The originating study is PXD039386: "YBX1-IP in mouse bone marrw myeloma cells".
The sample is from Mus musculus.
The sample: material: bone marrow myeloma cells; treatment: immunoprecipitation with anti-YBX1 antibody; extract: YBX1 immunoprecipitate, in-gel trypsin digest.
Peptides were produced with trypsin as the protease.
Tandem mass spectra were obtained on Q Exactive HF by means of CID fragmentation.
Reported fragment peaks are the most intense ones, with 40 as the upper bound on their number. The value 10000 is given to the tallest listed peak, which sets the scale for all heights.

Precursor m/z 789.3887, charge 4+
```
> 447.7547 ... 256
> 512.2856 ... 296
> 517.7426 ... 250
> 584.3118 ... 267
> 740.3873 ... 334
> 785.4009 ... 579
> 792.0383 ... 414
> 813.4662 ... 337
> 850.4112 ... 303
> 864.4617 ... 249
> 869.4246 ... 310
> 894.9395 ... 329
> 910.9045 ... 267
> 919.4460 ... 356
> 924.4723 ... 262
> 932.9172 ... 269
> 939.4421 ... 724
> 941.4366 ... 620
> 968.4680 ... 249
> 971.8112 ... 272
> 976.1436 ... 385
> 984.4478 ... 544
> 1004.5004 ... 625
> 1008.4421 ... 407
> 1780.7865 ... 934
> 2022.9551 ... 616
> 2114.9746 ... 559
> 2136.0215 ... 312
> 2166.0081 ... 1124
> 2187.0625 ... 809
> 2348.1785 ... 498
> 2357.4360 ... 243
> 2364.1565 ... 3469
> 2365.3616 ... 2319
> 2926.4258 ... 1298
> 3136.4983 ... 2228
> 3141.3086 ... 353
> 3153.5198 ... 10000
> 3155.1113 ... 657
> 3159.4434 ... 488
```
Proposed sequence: EVLADRPLFPHVLC(+57.02)H(+57.02)NC(+57.02)AVEFNFGQK
Confidence: unlikely
Alternative assignments: nothing close
Ions assigned:
```
> 447.7547 ... 256 = b8++
> 512.2856 ... 296 = b9-H2O++
> 517.7426 ... 250 = ?
> 584.3118 ... 267 = ?
> 740.3873 ... 334 = y6
> 785.4009 ... 579 = ?
> 792.0383 ... 414 = y19+++
> 813.4662 ... 337 = ?
> 850.4112 ... 303 = ?
> 864.4617 ... 249 = ?
> 869.4246 ... 310 = y7
> 894.9395 ... 329 = ?
> 910.9045 ... 267 = ?
> 919.4460 ... 356 = ?
> 924.4723 ... 262 = ?
> 932.9172 ... 269 = ?
> 939.4421 ... 724 = ?
> 941.4366 ... 620 = ?
> 968.4680 ... 249 = y8
> 971.8112 ... 272 = ?
> 976.1436 ... 385 = y24+++
> 984.4478 ... 544 = ?
> 1004.5004 ... 625 = ?
> 1008.4421 ... 407 = ?
> 1780.7865 ... 934 = y14
> 2022.9551 ... 616 = ?
> 2114.9746 ... 559 = ?
> 2136.0215 ... 312 = ?
> 2166.0081 ... 1124 = ?
> 2187.0625 ... 809 = b18
> 2348.1785 ... 498 = ?
> 2357.4360 ... 243 = ?
> 2364.1565 ... 3469 = ?
> 2365.3616 ... 2319 = ?
> 2926.4258 ... 1298 = y24
> 3136.4983 ... 2228 = ?
> 3141.3086 ... 353 = ?
> 3153.5198 ... 10000 = ?
> 3155.1113 ... 657 = ?
> 3159.4434 ... 488 = ?
```